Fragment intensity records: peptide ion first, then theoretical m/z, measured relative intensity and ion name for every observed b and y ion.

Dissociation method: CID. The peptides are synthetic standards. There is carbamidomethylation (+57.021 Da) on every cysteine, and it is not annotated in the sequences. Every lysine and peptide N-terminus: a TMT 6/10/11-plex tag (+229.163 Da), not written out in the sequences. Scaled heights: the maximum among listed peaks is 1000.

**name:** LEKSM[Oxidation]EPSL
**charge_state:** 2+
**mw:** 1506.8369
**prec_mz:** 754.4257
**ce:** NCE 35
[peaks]
1289.7175 30 <b7>
1192.6648 110 <b6>
1165.5972 70 <y8>
1063.6222 30 <b5>
1036.5546 90 <y7>
916.5868 40 <b4>
829.5547 50 <b3>
688.8784 260 <b8(2+)>
679.2967 110 <y6>
645.3624 120 <b7(2+)>
596.8361 1000 <b6(2+)>
583.3022 180 <y8(2+)>
532.3148 110 <b5(2+)>
472.2969 110 <b2>
458.7970 70 <b4(2+)>
445.2293 40 <y4>
343.2543 50 <b1>
316.1867 120 <y3>
$$$$

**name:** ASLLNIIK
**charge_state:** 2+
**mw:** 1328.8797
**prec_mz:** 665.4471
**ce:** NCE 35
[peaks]
1029.6869 500 <y7>
954.6185 680 <b7>
942.6549 200 <y6>
841.5345 910 <b6>
829.5709 630 <y5>
728.4504 610 <b5>
716.4868 870 <y4>
614.4075 720 <b4>
602.4438 370 <y3>
501.3234 570 <b3>
489.3598 1000 <y2>
471.8311 40 <y6(2+)>
388.2393 350 <b2>
376.2757 920 <y1>
358.7470 20 <y4(2+)>
301.2073 230 <b1>
$$$$

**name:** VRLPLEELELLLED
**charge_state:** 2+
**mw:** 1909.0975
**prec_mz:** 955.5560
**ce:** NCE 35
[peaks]
1648.0247 20 <b12>
1581.8734 10 <y13>
1534.9406 90 <b11>
1421.8566 120 <b10>
1308.7725 120 <b9>
1179.7299 50 <b8>
1066.6458 60 <b7>
937.6032 190 <b6>
889.0373 740 <b13(2+)>
824.5160 460 <b12(2+)>
808.5606 40 <b5>
767.9739 1000 <b11(2+)>
711.4319 970 <b10(2+)>
654.8899 360 <b9(2+)>
602.3396 10 <y5>
598.4238 20 <b3>
590.3686 50 <b8(2+)>
533.8265 30 <b7(2+)>
489.2555 20 <y4>
485.3397 10 <b2>
376.1714 20 <y3>
$$$$

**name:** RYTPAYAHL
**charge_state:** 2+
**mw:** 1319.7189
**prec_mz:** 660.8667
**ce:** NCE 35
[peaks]
1052.5726 560 <b7>
981.5355 140 <b6>
935.4622 20 <y8>
818.4722 70 <b5>
772.3988 10 <y7>
671.3511 40 <y6>
650.3823 40 <b3>
595.3194 1000 <b8(2+)>
574.2984 20 <y5>
549.3347 10 <b2>
526.7900 330 <b7(2+)>
503.2613 30 <y4>
491.2714 110 <b6(2+)>
409.7397 10 <b5(2+)>
386.2713 20 <b1>
340.1979 40 <y3>
269.1608 130 <y2>
$$$$